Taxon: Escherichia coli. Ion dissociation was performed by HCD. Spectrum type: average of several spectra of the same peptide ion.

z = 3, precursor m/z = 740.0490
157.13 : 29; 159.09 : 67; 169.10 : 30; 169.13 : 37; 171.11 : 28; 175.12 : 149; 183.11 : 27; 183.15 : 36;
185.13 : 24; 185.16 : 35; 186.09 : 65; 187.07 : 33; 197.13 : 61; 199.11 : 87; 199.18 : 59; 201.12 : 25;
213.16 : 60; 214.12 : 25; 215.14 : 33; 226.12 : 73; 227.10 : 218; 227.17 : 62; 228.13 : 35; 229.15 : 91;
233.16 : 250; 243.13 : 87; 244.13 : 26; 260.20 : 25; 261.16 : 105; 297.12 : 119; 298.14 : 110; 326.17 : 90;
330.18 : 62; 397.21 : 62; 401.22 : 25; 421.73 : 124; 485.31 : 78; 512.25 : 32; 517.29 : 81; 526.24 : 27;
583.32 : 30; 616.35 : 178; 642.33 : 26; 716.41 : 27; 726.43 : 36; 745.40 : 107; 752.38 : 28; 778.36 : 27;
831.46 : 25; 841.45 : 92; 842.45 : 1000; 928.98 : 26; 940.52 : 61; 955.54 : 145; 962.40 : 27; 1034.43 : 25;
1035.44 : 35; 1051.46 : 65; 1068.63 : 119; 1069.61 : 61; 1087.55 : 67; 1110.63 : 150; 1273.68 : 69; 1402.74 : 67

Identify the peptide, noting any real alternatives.
VNSFCNIDSAVLLPEVWVGR
Confidence in the match: 0.99
Close rivals: none close

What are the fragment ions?
  175.12 y_1
  517.29 y_4
  616.35 y_5
  745.40 y_6
  842.45 y_7
  421.73 y_7^2+
  955.54 y_8
  1068.63 y_9
  214.12 b_2
  778.36 b_7
  1051.46 b_10
  962.40 b_9-H2O
  1034.43 b_10-NH3
  171.11 int AV
  185.16 int VL-CO
  199.11 int PE-CO
  199.18 int LL-CO
  213.16 int VL
  227.10 int PE
  227.17 int LL
  228.13 int NI
  326.17 int PEV
  512.25 int PEVW
  159.09 imm W

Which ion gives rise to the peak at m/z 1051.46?
The peak at m/z 1051.46 is the ion b_10, which here means the first 10 residues (VNSFCNIDSA), charge 1+.

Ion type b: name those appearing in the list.
b2, b7 and b10.